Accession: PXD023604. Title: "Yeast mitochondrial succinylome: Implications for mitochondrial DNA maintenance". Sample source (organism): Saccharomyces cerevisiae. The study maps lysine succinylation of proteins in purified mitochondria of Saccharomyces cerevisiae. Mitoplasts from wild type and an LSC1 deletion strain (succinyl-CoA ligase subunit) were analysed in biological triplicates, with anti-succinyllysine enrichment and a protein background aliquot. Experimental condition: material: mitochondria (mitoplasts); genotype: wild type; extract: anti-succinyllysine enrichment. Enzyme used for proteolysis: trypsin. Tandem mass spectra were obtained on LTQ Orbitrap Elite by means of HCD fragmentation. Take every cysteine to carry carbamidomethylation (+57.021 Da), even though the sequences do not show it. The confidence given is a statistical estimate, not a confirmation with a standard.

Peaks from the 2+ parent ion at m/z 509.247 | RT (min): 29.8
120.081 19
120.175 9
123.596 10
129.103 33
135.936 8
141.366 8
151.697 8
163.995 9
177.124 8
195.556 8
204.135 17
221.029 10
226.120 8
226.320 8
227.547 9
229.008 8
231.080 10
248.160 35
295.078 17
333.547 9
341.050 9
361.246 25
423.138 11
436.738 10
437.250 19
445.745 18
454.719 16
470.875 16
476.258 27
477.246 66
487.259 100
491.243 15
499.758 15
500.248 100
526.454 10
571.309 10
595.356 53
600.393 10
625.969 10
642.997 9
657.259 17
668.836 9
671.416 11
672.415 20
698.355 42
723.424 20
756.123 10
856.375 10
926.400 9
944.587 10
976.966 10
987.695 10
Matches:
  M(ox)M(ox)QPHLTK, probability 0.98
Formula: C42H72N12O13S2
Protein match: Thioredoxin-3, mitochondrial (TRX3, P25372)
Species: Saccharomyces cerevisiae
Neutral mass: 1016.479 Da
Peak identities: 248.16 -> y2 | 361.25 -> y3 | 595.36 -> y5 | 723.42 -> y6 | 295.08 -> b2 | 423.14 -> b3 | 657.26 -> b5 | 129.10 -> y1-H2O | 231.08 -> b2-CH4SO | 477.25 -> precursor-CH4SO++ | 500.25 -> precursor-H2O++